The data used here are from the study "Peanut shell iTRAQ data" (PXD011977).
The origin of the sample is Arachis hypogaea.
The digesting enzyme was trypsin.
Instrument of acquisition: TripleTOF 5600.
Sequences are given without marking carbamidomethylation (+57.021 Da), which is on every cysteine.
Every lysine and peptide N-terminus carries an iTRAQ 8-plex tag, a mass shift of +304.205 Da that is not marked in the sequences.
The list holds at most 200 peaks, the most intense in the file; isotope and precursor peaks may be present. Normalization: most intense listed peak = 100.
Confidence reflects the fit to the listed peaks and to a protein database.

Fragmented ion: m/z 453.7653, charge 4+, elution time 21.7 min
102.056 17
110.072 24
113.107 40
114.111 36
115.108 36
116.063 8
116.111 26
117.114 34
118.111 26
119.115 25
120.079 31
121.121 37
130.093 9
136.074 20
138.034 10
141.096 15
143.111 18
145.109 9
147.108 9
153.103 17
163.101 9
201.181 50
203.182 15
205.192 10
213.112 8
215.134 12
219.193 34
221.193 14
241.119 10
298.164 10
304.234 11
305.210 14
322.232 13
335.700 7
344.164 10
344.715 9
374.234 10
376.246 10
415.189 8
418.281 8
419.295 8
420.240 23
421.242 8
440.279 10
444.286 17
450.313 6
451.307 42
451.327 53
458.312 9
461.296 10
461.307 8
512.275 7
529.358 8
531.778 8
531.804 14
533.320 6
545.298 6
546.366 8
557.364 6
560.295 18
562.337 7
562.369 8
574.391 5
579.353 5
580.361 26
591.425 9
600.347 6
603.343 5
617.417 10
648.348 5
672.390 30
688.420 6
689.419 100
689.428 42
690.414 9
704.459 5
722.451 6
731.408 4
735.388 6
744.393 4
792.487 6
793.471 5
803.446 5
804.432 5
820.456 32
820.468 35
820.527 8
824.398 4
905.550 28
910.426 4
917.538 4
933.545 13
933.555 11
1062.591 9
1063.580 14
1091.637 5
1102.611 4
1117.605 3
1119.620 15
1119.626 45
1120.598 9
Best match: RIDMIEGLEK, probability 0.99
Modifications: only the fixed ones
Theoretical neutral mass: 1811.0436 Da
Intensity explained: 33%
Backbone bonds with an ion: 8 of 9
Order not fixed by the main ion series: E9-K10
Assignments: 689.43: b3 | 113.11: reporter | 121.12: reporter | 114.11: reporter | 115.11: reporter | 820.47: b4 | 117.11: reporter | 672.39: b3-NH3 | 905.55: a5 | 580.36: y2 | 116.11: reporter | 118.11: reporter | 119.12: reporter | 102.06: imm E | 1119.62: b7 | 531.80: b6++ | 933.55: b5 | 1062.59: b6 | 461.31: b1 | 557.36: b2-NH3 | 574.39: b2 | 803.45: b4-NH3